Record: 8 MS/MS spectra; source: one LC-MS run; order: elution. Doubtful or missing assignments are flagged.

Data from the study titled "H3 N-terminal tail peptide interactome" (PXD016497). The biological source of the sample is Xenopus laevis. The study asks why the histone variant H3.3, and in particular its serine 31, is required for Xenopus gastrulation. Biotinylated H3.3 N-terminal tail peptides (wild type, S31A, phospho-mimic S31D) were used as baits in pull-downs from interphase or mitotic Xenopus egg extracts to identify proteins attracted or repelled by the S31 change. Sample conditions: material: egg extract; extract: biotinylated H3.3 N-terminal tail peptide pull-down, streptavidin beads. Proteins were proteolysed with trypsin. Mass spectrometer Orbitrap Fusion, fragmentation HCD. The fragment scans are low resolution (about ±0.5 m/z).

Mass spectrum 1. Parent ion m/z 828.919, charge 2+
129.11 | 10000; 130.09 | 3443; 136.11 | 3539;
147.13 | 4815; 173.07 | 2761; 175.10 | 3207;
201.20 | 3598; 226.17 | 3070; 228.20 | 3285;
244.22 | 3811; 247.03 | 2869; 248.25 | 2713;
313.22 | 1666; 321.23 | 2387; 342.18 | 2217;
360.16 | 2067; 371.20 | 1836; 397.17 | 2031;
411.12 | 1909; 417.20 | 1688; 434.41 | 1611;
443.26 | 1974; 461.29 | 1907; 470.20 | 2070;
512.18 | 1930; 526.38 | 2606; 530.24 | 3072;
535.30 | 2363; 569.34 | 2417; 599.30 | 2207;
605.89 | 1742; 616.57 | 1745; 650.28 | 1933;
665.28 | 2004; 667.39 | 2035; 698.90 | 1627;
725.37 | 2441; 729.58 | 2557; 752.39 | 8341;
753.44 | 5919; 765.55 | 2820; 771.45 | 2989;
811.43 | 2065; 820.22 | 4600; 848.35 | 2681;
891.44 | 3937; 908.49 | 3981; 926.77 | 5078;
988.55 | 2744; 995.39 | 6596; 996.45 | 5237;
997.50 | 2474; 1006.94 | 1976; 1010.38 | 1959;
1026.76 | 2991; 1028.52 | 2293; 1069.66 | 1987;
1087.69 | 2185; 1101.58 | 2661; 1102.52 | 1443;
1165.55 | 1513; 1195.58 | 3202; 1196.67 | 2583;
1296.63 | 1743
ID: MDITSISGVPEEHIK selected as M+1
Probability: 99%
Calculated mass: 1654.8236 Da
Protein match: NADH dehydrogenase [ubiquinone] iron-sulfur protein 4, mitochondrial (XELAEV_18008300mg, A0A974E497)
Residues whose order the peaks leave open: M1-D2, S5-I6, G8-V9, P10-E11
Identified fragments: 129.11 y1-H2O, 752.39 y6, 995.39 y9, 996.45 y9 isotope, 147.13 y1, 820.22 precursor-NH3 2+, 908.49 y8, 891.44 y8-NH3, 1195.58 y11, 530.24 b5-H2O, 247.03 b2, 526.38 y4, 1196.67 y11 isotope, 342.18 b3-H2O, 360.16 b3, 397.17 y3, 443.26 b4-H2O, 461.29 b4, 1296.63 y12, 698.90 b13 2+

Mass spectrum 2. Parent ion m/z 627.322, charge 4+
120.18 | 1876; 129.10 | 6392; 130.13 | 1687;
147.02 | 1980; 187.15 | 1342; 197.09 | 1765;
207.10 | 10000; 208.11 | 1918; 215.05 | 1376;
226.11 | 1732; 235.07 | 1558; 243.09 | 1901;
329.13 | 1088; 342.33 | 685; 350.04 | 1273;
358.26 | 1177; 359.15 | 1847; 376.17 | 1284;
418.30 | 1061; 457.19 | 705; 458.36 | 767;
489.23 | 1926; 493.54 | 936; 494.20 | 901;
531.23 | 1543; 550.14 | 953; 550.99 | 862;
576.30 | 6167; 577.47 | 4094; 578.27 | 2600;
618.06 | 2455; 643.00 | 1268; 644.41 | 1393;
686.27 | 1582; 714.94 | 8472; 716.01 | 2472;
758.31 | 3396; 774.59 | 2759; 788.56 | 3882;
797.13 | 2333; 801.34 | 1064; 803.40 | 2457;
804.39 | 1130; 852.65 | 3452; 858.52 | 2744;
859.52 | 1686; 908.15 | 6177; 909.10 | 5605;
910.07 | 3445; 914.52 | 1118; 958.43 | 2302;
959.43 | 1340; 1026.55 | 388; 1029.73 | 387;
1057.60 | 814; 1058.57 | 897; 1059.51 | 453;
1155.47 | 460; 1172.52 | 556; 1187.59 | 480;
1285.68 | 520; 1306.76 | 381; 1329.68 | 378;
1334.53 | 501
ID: SFDVNKPGCEVDDLKGGVAGGSILK selected as M+1
Probability: 99%
Calculated mass: 2504.2581 Da
Residues whose order the peaks leave open: S1-F2, V4-K6, G8-E10, D12-K15, G17-S22
Identified fragments: 207.10 a2, 714.94 y15 2+, 129.10 y1-H2O, 908.15 y19 2+, 788.56 b7, 852.65 b16 2+, 858.52 y10, 147.02 y1, 243.09 y2-NH3, 120.18 Imm-F, 235.07 b2, 187.15 y3 2+, 350.04 b3, 801.34 y9, 550.14 b15 3+ or y12 2+, 1329.68 y14

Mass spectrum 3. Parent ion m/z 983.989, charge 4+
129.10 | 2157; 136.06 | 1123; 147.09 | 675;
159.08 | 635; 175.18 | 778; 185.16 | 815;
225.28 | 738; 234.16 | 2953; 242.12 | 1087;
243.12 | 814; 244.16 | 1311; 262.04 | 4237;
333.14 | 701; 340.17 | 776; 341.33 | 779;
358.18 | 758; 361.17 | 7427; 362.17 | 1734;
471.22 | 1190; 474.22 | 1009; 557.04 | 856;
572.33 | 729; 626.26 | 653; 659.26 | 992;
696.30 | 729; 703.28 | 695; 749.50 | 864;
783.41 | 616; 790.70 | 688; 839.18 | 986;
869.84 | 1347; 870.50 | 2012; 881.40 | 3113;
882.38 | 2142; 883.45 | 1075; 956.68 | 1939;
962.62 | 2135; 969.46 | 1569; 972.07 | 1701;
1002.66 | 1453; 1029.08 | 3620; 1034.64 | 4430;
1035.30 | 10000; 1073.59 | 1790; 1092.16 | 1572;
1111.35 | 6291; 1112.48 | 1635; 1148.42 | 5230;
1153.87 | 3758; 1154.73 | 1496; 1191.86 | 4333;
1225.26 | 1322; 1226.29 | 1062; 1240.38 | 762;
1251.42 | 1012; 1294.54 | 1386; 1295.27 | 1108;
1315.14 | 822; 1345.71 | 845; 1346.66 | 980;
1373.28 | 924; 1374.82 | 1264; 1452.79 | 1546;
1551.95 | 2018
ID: NFVIQGGDPTGTGTGGESFWGKPFKDEIKPNLSHTGR selected as M+1
Probability: 95%
Calculated mass: 3930.9289 Da
Protein match: RING-type E3 ubiquitin-protein ligase PPIL2 (ppil2.S, Q7ZTM1)
Residues whose order the peaks leave open: N1-F2, G7-D8, P9-T12, G13-T14, G15-K22, P23-D26, E27-K29, P30-L32, S33-G36
Identified fragments: 361.17 b3, 1111.35 y32 3+, 1034.64 y29 3+, 262.04 b2, 1153.87 y33 3+, 881.40 y8, 234.16 a2, 882.38 y8 isotope, 962.62 y17 2+ or y27-H2O 3+, 362.17 b3 isotope, 1092.16 y31 3+, 1294.54 y23 2+, 869.84 y15 2+, 244.16 b2-H2O, 1251.42 y11, 474.22 b4, 659.26 b6, 1373.28 y25 2+, 557.04 y5, 1345.71 b14, 175.18 y1, 626.26 y11 2+, 159.08 Imm-W

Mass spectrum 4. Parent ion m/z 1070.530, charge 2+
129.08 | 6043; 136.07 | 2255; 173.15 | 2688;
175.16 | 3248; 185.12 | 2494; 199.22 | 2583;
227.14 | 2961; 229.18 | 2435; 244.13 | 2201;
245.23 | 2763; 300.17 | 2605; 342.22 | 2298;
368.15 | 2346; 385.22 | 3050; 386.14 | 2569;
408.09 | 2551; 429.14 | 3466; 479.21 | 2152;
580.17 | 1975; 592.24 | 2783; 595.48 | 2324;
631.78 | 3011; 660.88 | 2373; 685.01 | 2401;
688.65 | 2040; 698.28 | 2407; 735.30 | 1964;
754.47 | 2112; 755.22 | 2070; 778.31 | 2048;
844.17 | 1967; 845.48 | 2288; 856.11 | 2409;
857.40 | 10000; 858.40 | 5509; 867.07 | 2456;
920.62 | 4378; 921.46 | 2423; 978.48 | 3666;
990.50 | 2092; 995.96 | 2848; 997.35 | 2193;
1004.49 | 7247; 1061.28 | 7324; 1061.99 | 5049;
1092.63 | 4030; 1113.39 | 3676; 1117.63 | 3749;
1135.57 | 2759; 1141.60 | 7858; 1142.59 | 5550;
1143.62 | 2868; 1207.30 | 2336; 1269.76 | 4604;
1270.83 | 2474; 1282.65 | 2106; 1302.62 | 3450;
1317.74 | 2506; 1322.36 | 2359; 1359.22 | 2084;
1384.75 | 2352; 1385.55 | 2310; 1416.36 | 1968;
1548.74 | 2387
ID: ALDEYYDKHFPEFVPLR selected as M+1
Probability: 99%
Calculated mass: 2138.0473 Da
Residues whose order the peaks leave open: A1-L2, P11-V14, P15-L16
Identified fragments: 857.40 y7, 1141.60 y9, 1061.28 precursor-H2O 2+, 1004.49 y8, 1142.59 y9 isotope, 858.40 y7 isotope, 1061.99 precursor-NH3 2+, 1269.76 y10, 920.62 y14 2+, 429.14 b4, 175.16 y1, 385.22 y3, 592.24 b5, 1135.57 b9, 300.17 b3, 185.12 b2, 1270.83 y10 isotope, 856.11 y13 2+, 1384.75 y11, 368.15 y3-NH3, 136.07 Imm-Y, 1282.65 b10, 755.22 b6

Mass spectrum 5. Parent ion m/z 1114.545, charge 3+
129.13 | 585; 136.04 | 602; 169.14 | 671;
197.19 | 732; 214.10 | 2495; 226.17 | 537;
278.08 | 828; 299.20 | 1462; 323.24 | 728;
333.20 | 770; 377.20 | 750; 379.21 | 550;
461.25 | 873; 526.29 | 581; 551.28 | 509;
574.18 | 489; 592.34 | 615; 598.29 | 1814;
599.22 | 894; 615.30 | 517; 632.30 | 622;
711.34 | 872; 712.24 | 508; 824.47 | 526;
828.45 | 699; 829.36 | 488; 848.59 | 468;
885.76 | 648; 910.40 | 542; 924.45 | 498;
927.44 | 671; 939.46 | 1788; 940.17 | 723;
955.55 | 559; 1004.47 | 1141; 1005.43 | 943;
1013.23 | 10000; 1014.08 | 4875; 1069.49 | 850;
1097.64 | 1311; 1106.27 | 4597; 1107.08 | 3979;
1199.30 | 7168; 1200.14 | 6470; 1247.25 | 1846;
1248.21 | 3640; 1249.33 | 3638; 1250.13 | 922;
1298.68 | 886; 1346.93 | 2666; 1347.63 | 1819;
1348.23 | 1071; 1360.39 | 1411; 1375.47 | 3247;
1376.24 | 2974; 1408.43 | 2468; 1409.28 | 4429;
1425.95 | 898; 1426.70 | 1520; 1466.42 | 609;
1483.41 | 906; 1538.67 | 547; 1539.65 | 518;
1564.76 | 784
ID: VNYNTGPVVWGEPGTN(deam)GQHAFYQLIHQGTR
Probability: 40%
Also possible: VNYNTGPVVWGEPGTNGQHAFYQLIHQGTR selected as M+1 - 25%; VNYNTGPVVWGEPGTNGQHAFYQ(deam)LIHQGTR - 10%
Identified fragments (best match): 1013.23 y18 2+, 1199.30 y21 2+, 1106.27 y20 2+, 1375.47 y25 2+, 1346.93 y24 2+, 214.10 b2, 598.29 y5, 1426.70 y26 2+, 1097.64 y9-H2O or y20-H2O 2+, 1483.41 y27 2+, 599.22 y5 isotope, 1298.68 y23 2+ or b12-H2O, 461.25 y4, 711.34 y6, 1069.49 y19-NH3 2+ or y19-H2O 2+, 1564.76 y28 2+, 333.20 y3, 377.20 b3, 197.19 b2-NH3, 592.34 b5, 136.04 Imm-Y, 824.47 y7, 712.24 y6 isotope, 574.18 b5-H2O

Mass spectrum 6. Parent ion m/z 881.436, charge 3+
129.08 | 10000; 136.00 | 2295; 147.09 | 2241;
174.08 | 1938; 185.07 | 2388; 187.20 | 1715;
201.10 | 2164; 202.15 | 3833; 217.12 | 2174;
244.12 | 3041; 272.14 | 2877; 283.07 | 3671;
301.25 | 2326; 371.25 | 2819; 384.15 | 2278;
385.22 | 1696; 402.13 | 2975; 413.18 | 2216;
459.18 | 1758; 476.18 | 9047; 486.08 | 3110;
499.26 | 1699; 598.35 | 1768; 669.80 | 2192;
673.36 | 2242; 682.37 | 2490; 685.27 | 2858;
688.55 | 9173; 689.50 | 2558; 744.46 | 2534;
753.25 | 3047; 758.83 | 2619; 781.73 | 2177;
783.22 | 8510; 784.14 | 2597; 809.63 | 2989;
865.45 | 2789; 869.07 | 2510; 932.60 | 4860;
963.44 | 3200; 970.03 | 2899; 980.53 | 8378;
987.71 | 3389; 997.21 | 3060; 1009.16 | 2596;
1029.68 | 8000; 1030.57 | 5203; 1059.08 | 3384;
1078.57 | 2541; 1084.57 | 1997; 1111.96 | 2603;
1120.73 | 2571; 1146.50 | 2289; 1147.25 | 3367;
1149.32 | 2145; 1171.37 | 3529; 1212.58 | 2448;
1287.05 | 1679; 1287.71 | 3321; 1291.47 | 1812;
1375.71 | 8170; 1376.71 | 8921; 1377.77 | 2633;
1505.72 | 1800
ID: NSVTNSTTANFEPSLDYCVVKVPR selected as M+1
Probability: 85%
Calculated mass: 2640.2854 Da
Residues whose order the peaks leave open: N1-S2, N5-F11, S14-L15, Y17-V19, P23-R24
Identified fragments: 688.55 y12 2+, 1375.71 y12, 202.15 b2, 283.07 b3-H2O, 1171.37 y21 2+, 963.44 y8, 753.25 y13 2+, 402.13 b4, 272.14 y2, 371.25 y3, 1120.73 y20 2+, 1078.57 y9, 682.37 b13 2+, 185.07 b2-NH3, 301.25 b3, 136.00 Imm-Y, 384.15 b4-H2O, 673.36 b13-H2O 2+, 174.08 a2, 598.35 y5, 499.26 y4

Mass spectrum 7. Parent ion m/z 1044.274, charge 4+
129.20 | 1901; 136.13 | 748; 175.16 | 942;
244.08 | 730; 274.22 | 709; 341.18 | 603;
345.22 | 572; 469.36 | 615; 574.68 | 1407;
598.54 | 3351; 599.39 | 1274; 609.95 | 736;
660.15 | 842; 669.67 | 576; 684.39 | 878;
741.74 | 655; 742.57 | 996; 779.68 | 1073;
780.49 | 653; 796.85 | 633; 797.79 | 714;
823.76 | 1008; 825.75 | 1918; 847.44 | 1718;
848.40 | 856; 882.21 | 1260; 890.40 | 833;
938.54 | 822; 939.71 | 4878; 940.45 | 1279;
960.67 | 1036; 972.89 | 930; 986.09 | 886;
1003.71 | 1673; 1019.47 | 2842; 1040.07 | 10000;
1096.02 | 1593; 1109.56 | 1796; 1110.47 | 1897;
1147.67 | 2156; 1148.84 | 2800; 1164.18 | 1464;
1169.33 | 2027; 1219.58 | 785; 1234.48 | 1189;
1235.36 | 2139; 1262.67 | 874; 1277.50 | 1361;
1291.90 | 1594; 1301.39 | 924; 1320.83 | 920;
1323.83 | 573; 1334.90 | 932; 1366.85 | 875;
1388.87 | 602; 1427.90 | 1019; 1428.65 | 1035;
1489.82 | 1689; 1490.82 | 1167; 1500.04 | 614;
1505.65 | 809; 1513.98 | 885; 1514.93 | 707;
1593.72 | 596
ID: KPRPTRAEGSDVANAVLDGADCIMLSGETAKGDYPLEAVR selected as M+1
Probability: 85%
Calculated mass: 4172.0630 Da
Residues whose order the peaks leave open: K1-D11, A13-V16, G19-A20, D21-I23, G27-E28, G32-D33, P35-E37
Identified fragments: 939.71 b18 2+, 598.54 b11 2+, 1019.47 y9, 1148.84 y22 2+, 1147.67 y10, 1169.33 b23 2+, 825.75 b16 2+, 1109.56 b33 3+, 847.44 y7, 1489.82 y29 2+, 1003.71 b20 2+, 1164.18 b34 3+, 882.21 b17 2+, 1234.48 b24 2+, 960.67 y28 3+, 1427.90 b28 2+, 823.76 b24 3+, 175.16 y1, 1334.90 b26 2+, 986.09 b29 3+, 1513.98 b30 2+, 684.39 y6, 1262.67 y24 2+, 848.40 y7 isotope, 890.40 b26 3+, 1505.65 y14, 136.13 Imm-Y, 609.95 y11 2+, 274.22 y2, 796.85 y15 2+, 669.67 b20 3+, 345.22 y3

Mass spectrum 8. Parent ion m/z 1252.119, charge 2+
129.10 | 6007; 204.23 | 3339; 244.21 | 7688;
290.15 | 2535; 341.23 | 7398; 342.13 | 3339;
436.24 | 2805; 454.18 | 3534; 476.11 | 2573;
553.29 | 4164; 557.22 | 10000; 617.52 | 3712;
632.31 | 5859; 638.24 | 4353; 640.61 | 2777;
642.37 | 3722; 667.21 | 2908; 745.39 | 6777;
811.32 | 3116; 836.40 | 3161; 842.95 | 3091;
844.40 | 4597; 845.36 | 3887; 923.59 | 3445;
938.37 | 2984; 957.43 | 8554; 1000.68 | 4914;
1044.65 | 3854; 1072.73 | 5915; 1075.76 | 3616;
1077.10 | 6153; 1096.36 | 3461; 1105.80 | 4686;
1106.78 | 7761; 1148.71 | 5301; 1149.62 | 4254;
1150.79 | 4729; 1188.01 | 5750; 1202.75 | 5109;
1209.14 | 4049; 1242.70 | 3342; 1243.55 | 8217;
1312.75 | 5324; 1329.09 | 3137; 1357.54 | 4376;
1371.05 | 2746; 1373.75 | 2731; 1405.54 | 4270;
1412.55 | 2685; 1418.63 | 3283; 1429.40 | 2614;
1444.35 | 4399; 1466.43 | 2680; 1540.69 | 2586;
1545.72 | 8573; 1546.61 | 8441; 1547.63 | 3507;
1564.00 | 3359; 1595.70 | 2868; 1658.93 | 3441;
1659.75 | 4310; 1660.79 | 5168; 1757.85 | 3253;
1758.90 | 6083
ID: AGYPDKIVIGMDVAASEFYRDGK selected as M+1
Probability: 99%
Calculated mass: 2501.2261 Da
Residues whose order the peaks leave open: A1-G2, Y3-K6, G10-M11, D12-F18, Y19-D21, G22-K23
Identified fragments: 1545.72 y14, 957.43 b9, 1546.61 y14 isotope, 745.39 b7, 129.10 b2, 632.31 b6, 844.40 b8, 1357.54 y12, 638.24 y5, 1659.75 y15 isotope, 1658.93 y15, 204.23 y2, 1757.85 y16, 476.11 a5